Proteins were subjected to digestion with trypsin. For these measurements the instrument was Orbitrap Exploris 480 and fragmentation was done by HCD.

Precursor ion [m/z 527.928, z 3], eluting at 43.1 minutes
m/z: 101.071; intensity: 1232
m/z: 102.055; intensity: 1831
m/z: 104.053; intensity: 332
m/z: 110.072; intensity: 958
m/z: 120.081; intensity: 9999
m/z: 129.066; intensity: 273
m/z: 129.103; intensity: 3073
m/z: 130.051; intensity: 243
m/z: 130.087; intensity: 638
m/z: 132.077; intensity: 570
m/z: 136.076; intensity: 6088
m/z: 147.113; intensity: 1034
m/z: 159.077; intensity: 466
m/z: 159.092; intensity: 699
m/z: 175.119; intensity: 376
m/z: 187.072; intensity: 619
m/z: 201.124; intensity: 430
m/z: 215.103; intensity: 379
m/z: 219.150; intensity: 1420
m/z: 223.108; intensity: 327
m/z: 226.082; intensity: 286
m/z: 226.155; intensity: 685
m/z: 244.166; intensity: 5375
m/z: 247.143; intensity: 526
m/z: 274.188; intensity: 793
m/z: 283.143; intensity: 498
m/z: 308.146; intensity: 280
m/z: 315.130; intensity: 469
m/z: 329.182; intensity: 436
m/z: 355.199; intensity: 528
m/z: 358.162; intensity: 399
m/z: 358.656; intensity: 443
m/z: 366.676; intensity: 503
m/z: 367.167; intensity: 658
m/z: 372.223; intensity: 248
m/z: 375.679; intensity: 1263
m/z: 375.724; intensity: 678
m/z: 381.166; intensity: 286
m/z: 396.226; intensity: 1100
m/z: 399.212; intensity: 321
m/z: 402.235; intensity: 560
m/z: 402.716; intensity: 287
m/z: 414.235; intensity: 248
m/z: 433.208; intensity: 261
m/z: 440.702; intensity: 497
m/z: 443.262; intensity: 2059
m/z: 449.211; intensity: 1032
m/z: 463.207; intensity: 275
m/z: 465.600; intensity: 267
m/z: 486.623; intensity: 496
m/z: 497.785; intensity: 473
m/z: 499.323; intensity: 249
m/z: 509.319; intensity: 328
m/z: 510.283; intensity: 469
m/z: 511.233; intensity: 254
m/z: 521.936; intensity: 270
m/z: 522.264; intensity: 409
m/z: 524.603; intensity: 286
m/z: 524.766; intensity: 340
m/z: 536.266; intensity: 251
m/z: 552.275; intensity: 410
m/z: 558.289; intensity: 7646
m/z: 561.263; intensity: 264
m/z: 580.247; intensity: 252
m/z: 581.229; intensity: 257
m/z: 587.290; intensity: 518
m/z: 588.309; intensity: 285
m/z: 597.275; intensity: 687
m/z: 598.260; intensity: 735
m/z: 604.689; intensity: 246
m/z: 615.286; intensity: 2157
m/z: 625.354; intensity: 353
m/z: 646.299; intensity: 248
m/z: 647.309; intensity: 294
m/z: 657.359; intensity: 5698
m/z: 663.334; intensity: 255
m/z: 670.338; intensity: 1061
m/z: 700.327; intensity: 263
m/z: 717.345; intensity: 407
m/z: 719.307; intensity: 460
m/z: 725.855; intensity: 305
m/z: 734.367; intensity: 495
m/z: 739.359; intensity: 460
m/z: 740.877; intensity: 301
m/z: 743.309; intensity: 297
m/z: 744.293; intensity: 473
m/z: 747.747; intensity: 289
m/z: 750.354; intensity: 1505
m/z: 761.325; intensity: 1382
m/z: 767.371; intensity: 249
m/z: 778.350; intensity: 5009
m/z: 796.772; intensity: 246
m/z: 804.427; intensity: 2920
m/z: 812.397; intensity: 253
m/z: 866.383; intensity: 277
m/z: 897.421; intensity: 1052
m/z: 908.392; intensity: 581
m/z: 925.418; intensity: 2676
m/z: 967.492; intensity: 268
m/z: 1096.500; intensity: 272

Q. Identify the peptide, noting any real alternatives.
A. NQRESYFVDAQPK
How sure: near certain
Competing matches: none found

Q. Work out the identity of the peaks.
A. immonium Q = 101.071, immonium E = 102.055, immonium F = 120.081, y1-H2O = 129.103, y1-NH3 = 130.087, immonium Y = 136.076, y1 = 147.113, int(DA-CO) = 159.077, int(DA) = 187.072, int(VD) = 215.103, int(FV-CO) = 219.150, b2-NH3 = 226.082, y2-H2O = 226.155, y2 = 244.166, int(FV) = 247.143, b5^2+ = 308.146, int(DAQ) = 315.130, y6^2+ = 329.182, y3-NH3 = 355.199, y3 = 372.223, b6-NH3^2+ = 381.166, b3 = 399.212, y7^2+ = 402.716, int(FVDA) = 433.208, y4 = 443.262, y5 = 558.289, a5 = 587.290, b5-H2O = 597.275, b5-NH3 = 598.260, b5 = 615.286, y6 = 657.359, y11^2+ = 670.338, y12-NH3^2+ = 725.855, y12^2+ = 734.367, a6 = 750.354, b6-NH3 = 761.325, b6 = 778.350, y7 = 804.427, a7 = 897.421, b7-NH3 = 908.392, b7 = 925.418, y8 = 967.492

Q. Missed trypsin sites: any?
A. 1 missed: after R3.

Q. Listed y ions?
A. y1, y2, y3, y4, y5, y6, y7, y8, y11 and y12.

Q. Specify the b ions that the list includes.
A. b3, b5, b6 and b7.